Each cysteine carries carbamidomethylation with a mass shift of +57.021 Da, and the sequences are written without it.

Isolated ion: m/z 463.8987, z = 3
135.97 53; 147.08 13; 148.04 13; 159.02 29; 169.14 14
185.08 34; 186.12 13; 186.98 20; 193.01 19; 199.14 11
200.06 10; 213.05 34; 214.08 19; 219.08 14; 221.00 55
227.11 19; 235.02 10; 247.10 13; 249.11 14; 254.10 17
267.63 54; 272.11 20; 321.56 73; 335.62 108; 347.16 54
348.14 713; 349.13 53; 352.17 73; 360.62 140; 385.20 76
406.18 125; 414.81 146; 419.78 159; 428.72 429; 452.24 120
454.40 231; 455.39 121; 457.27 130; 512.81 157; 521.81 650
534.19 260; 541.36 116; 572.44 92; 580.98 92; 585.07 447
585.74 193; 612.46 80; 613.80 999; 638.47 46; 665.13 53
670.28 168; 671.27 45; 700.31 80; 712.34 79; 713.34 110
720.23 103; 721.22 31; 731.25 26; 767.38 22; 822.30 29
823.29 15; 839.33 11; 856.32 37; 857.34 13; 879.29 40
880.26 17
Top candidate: YGSR[+10.0083]PVWADYR[+10.0083]
Posterior probability: 0.99
Modified residues: a heavy SILAC label on R4 and a heavy SILAC label on R11
Formula: C51[13C]12H88N10[15N]8O17
Monoisotopic mass: 1388.6740 Da
Precursor mass error: +0.2 ppm
Explained intensity: 66%
Backbone bonds with an ion: 6 of 10
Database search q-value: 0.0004
Protein match: Small ribosomal subunit protein mS40 (MRPS18B, Q9Y676)
Protein positions: 68-78
Organism: Homo sapiens
Measured neutral mass: 1388.674 Da
Order not fixed by the main ion series: S3-V6, A8-D9
Identified fragments: [(613.80, "y10^2+"), (348.14, "y2"), (521.81, "b9^2+"), (585.07, "y9^2+"), (428.72, "b7^2+"), (534.19, "y4"), (670.28, "b6"), (419.78, "b7-H2O^2+"), (512.81, "b9-H2O^2+"), (360.62, "y5^2+"), (457.27, "b4-NH3"), (335.62, "b6^2+"), (720.23, "y5"), (221.00, "b2"), (267.63, "y4^2+"), (671.27, "b6 M+1"), (856.32, "b7"), (185.08, "y1"), (721.22, "y5 M+1"), (159.02, "imm(W)"), (857.34, "b7 M+1")]

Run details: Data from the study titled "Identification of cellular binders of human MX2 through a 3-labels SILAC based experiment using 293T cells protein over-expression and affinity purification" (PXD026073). The sample was obtained from Homo sapiens. The study searches for cellular proteins that bind the interferon-induced antiviral protein MX2 in human 293T cells. Tagged MX2, MX1, the MX2 R11-13A mutant, GFP or GFP fused to the MX2 amino-terminal domain, or empty vector were over-expressed in cells labelled by 3-plex SILAC, affinity purified, pooled and compared by binding protein ratios. Recorded for this sample: strain: 293T; material: cell lysate; extract: streptavidin affinity purification. The digestion used trypsin. The data come from LTQ Orbitrap Velos. The fragment scans are low resolution (about ±0.5 m/z).